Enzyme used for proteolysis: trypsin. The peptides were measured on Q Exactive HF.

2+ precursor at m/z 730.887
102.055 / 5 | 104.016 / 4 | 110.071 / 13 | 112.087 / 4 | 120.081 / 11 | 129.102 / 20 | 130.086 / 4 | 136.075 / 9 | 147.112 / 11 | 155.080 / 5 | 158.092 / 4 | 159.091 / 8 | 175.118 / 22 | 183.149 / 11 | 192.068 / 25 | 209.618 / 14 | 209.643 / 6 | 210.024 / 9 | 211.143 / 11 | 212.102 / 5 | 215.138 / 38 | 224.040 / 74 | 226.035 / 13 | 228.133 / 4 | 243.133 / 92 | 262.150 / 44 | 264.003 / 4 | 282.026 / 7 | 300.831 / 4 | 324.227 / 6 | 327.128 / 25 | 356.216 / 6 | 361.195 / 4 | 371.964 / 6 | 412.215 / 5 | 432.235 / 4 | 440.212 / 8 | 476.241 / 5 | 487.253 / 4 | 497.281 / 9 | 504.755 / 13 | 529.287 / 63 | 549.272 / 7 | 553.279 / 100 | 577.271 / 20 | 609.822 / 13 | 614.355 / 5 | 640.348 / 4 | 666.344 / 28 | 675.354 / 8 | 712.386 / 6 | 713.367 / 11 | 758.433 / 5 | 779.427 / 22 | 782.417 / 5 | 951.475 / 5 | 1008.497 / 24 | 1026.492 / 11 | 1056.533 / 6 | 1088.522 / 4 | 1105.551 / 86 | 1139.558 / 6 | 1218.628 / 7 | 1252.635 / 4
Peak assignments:
102.06: imm. E
110.07: imm. H
112.09: imm. R-NH3
155.08: int PG
158.09: y1-NH3
159.09: imm. W
175.12: y1
183.15: int LP-CO
211.14: int LP
212.10: int PGG
215.14: a2
243.13: b2
327.13: int PGGD
356.22: b3
361.20: y2
432.24: y3
440.21: int PGGDI
476.24: y8(2+)
504.76: y9(2+)
529.29: y4
553.28: y10(2+)
577.27: int PGGDIH
609.82: y11(2+)
666.34: y5
779.43: y6
951.48: y8
1008.50: y9
1088.52: y10-NH3
1105.55: y10
1218.63: y11
Call: IELPGGDIHPAWR
Match confidence: confident, 99%
PTMs: none
Elemental formula: C67H101N19O18
Theoretical neutral mass: 1459.7572 Da
Intensity explained: 64%
Backbone bonds with an ion: 10 of 12
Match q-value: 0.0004
Observed mass: 1459.759 Da
Order taken from the database: I1-E2, G6-D7